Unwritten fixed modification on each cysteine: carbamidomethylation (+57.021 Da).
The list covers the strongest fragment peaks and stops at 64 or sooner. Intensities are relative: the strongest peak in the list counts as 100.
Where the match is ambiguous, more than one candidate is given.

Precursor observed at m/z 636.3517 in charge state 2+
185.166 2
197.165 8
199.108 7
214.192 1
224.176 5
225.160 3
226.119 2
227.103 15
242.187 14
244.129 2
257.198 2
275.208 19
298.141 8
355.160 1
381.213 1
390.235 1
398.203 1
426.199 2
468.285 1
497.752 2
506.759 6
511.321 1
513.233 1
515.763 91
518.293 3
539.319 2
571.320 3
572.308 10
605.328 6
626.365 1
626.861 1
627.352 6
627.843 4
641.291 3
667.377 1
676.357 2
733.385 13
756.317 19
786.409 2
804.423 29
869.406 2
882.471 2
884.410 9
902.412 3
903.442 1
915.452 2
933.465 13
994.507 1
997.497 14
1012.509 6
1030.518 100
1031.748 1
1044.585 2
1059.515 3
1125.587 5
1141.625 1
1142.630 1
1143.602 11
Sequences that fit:
1. LKPEAGASGADKK [moderate]
Observed mass: 1270.689 Da
Peak labels:
* 199.11 = internal PE-CO
* 214.19 = a2
* 224.18 = b2-H2O
* 225.16 = b2-NH3
* 227.10 = internal PE
* 242.19 = b2
* 244.13 = internal DK
* 257.20 = y2-H2O
* 275.21 = y2
* 298.14 = internal PEA
* 355.16 = internal PEAG
* 390.24 = y3
* 426.20 = internal PEAGA
* 468.29 = b4
* 506.76 = y11-H2O²⁺
* 513.23 = internal PEAGAS
* 515.76 = y11²⁺
* 518.29 = y5
* 539.32 = b5
* 605.33 = y6
* 627.35 = precursor-H2O²⁺
* 627.84 = precursor-NH3²⁺
* 667.38 = b7
* 676.36 = y7
* 733.39 = y8
* 786.41 = y9-H2O
* 804.42 = y9
* 882.47 = b10
* 915.45 = y10-H2O
* 933.47 = y10
* 997.50 = b11
* 1012.51 = y11-H2O
* 1030.52 = y11
* 1125.59 = b12

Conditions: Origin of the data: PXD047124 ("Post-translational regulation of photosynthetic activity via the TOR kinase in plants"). Origin (species): Nicotiana benthamiana. Sample conditions: material: leaf; treatment: AZD-8055 (TOR inhibitor); dose: 10 µM. The protease here was trypsin. These are HCD spectra acquired on Q Exactive.